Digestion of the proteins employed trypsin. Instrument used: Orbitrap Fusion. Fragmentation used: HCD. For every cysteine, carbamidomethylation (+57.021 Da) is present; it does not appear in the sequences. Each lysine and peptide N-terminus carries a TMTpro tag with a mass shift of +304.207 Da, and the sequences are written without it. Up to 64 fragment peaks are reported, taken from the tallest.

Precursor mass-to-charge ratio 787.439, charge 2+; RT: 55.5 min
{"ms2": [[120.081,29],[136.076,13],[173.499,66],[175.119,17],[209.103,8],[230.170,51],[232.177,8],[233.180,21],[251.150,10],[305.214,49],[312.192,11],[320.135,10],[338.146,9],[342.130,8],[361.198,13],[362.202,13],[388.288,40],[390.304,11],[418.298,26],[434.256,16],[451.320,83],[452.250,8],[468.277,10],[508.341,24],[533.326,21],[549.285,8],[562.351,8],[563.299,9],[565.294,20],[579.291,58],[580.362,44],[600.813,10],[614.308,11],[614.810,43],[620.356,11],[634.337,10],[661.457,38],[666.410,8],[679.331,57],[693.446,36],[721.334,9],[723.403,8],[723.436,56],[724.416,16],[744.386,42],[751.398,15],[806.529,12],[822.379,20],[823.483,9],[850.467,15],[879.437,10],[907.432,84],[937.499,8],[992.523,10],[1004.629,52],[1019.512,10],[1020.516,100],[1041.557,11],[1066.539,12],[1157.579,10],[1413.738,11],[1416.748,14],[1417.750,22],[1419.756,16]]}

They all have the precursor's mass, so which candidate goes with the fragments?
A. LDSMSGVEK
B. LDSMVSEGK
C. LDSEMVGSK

Answer: B (LDSMVSEGK). Count the b and y ions that match: 8 for A, 12 for B and 5 for C.

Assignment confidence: 99%
Matched peaks:
- 451.320: y1+ +K
- 508.341: y2+ +G
- 724.416: y4+ +SE
- 823.483: y5+ +V
- 1041.557: y7+ +SM
- 418.298: b1+ +L
- 533.326: b2+ +D
- 620.356: b3+ +S
- 751.398: b4+ +M
- 850.467: b5+ +V
- 937.499: b6+ +S
- 1066.539: b7+ +E
- 390.304: a1+
- 723.403: a4+
- 305.214: intact tag